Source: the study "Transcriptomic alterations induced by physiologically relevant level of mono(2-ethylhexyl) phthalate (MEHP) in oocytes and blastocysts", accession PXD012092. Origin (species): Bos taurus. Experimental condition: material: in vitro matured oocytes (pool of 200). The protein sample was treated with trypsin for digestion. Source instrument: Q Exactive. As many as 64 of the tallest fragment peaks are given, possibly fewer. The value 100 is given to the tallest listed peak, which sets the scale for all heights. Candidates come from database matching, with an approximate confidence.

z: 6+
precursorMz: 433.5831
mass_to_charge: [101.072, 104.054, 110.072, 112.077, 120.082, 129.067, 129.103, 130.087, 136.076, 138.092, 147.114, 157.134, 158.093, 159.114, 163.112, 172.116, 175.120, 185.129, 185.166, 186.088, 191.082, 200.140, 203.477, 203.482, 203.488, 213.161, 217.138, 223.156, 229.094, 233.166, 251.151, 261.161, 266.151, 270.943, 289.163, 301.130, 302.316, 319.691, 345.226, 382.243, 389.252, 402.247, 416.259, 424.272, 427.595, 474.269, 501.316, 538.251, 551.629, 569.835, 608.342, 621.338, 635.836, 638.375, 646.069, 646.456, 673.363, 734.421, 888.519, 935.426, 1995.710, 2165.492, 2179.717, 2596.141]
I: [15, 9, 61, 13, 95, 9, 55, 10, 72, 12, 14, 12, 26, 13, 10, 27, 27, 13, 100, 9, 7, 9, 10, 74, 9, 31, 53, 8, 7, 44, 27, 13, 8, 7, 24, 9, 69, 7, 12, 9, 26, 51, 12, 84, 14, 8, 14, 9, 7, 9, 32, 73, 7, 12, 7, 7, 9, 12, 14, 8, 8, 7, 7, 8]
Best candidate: LVINDGKLGAQSVYHLHIHVLGGR, 90%
PTMs: none | Chemical formula: C117H190N36O31 | Calculated mass: 2595.4398 Da | Explained intensity: 31% | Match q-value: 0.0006
Assignments:
175.120	y_1
289.163	y_3
402.247	y_4
501.316	y_5
638.375	y_6
319.691	y_6(2+)
888.519	y_8
569.835	y_10(2+)
213.161	b_2
158.093	y_1-NH3
185.166	a_2
101.072	Imm-Q
110.072	Imm-H
136.076	Imm-Y